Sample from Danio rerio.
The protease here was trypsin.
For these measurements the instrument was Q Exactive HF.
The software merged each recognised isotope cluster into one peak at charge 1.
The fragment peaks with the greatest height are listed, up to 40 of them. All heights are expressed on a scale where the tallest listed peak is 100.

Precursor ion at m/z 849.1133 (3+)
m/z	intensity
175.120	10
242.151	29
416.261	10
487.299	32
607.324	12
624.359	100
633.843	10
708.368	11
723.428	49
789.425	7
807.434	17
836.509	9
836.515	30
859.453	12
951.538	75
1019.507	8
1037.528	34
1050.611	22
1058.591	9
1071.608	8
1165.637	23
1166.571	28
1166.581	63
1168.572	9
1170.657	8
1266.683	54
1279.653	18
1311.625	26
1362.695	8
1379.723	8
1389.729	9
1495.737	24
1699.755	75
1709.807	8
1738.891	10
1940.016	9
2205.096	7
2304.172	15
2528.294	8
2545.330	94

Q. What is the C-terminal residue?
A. Arginine, i.e. R.

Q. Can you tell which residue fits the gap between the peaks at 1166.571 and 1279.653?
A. They sit 113.082 apart, and that matches leucine or isoleucine (L/I) (residue mass 113.084).

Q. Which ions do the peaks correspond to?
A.
175.120 → y1 +R
416.261 → y3 +QL
487.299 → y4 +A
624.359 → y5 +H
723.428 → y6 +V
836.509 → y7 +L
951.538 → y8 +D
1050.611 → y9 +V
1165.637 → y10 +D
1266.683 → y11 +T
633.843 → y11++
1738.891 → y15
2205.096 → y19
2304.172 → y20 +V
242.151 → b2 +LQ
607.324 → b5 +VEH
708.368 → b6 +T
807.434 → b7 +V
1037.528 → b9 +TE
1166.571 → b10 +E
1279.653 → b11 +I
1495.737 → b13 +TD
1709.807 → b15 +VD
789.425 → b7-H2O
1019.507 → b9-H2O
1362.695 → b12-H2O
2545.330 → p

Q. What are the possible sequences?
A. {"LQVEHTVTEEITDVDLVHAQLR": 0.99}